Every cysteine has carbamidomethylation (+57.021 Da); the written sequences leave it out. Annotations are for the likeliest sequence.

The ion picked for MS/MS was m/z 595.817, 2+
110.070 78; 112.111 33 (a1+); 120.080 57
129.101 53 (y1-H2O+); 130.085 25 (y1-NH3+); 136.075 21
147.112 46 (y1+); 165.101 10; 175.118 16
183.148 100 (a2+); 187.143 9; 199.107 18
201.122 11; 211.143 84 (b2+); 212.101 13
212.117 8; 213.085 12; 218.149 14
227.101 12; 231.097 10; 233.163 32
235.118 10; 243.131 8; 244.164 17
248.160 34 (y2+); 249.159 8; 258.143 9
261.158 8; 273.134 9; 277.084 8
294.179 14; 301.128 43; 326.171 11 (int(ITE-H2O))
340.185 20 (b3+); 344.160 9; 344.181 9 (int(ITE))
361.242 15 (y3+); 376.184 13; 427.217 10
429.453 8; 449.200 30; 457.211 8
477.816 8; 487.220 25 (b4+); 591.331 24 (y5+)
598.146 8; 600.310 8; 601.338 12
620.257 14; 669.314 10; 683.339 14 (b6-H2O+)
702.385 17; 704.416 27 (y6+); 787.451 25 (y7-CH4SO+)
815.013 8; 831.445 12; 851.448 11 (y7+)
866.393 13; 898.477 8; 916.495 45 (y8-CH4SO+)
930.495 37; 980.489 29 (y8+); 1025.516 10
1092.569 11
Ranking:
1. [Delta:H(2)C(2)]-LAEM[Oxidation]ITEITK: 85%
2. something else: 15%
Modified residues: an acetaldehyde adduct on the N-terminus and oxidation on M4
Calculated mass: 1189.6264 Da
Matched intensity: 47%
Cleavages seen: 7 of 9
Taxon: Flavobacterium johnsoniae
Observed mass: 1189.619 Da

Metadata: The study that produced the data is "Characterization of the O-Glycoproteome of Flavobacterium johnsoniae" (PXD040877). The sample is from Flavobacterium johnsoniae UW101. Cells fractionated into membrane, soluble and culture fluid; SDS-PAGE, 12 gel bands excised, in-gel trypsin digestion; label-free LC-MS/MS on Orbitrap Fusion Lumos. Sample conditions: strain: UW101; material: soluble fraction; extract: SDS-PAGE gel bands, trypsin digest. Digest: trypsin. Spectra were acquired on Orbitrap Fusion Lumos.